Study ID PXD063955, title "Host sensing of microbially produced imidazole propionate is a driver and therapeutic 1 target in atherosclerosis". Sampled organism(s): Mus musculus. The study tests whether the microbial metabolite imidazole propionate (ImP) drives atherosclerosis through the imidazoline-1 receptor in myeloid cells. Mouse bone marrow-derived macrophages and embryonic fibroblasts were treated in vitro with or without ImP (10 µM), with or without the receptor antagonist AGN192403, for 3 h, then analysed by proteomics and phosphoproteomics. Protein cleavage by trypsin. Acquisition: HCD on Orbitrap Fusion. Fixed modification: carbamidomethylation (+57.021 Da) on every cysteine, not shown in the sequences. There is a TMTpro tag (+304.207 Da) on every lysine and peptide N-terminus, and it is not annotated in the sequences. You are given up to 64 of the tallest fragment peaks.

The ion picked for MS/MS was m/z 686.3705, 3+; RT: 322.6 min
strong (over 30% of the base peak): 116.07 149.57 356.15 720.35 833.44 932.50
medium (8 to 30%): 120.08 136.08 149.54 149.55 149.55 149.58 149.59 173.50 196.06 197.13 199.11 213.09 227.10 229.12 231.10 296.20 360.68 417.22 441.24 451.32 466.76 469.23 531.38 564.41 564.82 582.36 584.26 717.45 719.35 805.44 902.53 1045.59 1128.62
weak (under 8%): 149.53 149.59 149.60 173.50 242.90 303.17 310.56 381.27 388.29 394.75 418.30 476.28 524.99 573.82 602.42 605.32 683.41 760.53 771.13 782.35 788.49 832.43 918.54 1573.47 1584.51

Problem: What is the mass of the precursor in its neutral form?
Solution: The calculation (m/z − 1.00728) × 3 returns 2056.090 Da.

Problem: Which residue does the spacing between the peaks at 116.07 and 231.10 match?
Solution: The peaks are 115.03 apart, matching aspartate (D) with residue mass 115.03.

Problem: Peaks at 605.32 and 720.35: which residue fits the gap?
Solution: Observed difference: 115.03. Matching residue: aspartate (D). Residue mass: 115.03.

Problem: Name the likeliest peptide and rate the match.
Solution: GNEDIVITVIPEEIDP
How sure: confident

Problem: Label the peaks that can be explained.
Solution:
- 116.07: y1
- 231.10: y2
- 476.28: b2
- 605.32: b3
- 720.35: b4
- 833.44: b5
- 932.50: b6
- 1045.59: b7
- 213.09: y2-H2O
- 584.26: y5-H2O
- 1128.62: b8-H2O
- 805.44: a5
- 356.15: internal PEE
- 469.23: internal IPEE

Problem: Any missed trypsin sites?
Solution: No missed sites.